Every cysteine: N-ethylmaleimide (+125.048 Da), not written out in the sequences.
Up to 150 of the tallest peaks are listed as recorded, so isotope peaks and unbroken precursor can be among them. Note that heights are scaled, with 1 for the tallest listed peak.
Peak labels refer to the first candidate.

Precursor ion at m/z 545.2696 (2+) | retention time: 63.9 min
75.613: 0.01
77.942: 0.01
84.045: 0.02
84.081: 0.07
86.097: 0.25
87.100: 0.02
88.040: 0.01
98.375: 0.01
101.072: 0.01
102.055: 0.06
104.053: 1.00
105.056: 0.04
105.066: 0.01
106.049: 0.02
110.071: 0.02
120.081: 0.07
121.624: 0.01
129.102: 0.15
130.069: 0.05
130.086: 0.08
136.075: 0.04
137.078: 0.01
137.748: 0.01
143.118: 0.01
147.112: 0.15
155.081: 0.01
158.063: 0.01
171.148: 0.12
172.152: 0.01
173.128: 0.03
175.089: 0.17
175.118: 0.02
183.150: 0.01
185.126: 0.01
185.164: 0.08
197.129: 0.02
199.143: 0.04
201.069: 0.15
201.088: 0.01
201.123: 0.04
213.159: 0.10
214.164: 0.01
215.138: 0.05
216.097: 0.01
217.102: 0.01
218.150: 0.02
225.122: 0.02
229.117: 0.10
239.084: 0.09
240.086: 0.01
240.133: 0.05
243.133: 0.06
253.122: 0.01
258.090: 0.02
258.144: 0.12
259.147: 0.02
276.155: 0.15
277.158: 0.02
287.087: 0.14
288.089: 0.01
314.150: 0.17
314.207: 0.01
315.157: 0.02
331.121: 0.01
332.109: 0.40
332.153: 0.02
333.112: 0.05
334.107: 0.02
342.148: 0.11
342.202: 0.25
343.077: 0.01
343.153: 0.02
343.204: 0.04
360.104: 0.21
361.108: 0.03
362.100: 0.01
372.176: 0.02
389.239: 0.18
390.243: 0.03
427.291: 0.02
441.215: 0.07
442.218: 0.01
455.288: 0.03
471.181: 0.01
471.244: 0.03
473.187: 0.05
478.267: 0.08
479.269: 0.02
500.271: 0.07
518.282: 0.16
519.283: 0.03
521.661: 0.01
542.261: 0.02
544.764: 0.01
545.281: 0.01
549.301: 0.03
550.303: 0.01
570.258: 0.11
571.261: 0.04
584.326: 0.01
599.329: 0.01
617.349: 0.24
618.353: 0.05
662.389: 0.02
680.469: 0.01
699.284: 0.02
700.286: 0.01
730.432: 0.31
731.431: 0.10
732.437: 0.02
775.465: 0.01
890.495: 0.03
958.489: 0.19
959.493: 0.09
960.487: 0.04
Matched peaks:
84.045: immonium E-H2O
84.081: immonium K-NH3
86.097: immonium L/I
87.100: immonium L/I M+1
102.055: immonium E
104.053: immonium M
105.056: immonium M M+1
129.102: y1-H2O+
130.086: y1-NH3+
147.112: y1+
185.164: internal LV-CO
201.123: internal VE-CO
213.159: internal LV
214.164: internal LV M+1
215.138: internal EI-CO
225.122: internal EI-H2O
229.117: internal VE
243.133: internal EI
258.144: y2-H2O+
259.147: y2-H2O+ M+1
276.155: y2+
277.158: y2+ M+1
314.150: internal CL-CO
315.157: internal CL-CO M+1
332.109: a2+
333.112: a2+ M+1
342.148: internal CL
342.202: internal LVE
343.153: internal CL M+1
343.204: internal LVE M+1
360.104: b2+
361.108: b2+ M+1
372.176: internal EIE
389.239: y3+
390.243: y3+ M+1
441.215: internal CLV
442.218: internal CLV M+1
455.288: internal LVEI
471.244: internal VEIE
473.187: b3+
500.271: y4-H2O+
518.282: y4+
519.283: y4+ M+1
570.258: internal CLVE
571.261: internal CLVE M+1
617.349: y5+
618.353: y5+ M+1
730.432: y6+
731.431: y6+ M+1
732.437: y6+ M+2
958.489: y7+
959.493: y7+ M+1
Ranked matches: {"MCLVEIEK": "near certain, 99%"}
Mods: only the fixed ones
Calculated mass: 1088.5246 Da
Explained intensity: 76%
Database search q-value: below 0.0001
Observed mass: 1088.525 Da
Residues the ladder does not order: none

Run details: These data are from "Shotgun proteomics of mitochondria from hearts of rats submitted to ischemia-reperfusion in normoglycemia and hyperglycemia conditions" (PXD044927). The sample is from Rattus norvegicus. Sample details: material: cardiac mitochondria; treatment: ex vivo ischemia-reperfusion; medium: hyperglycemic Krebs-Henseleit buffer. The protease used was trypsin. Acquisition instrument: Q Exactive HF.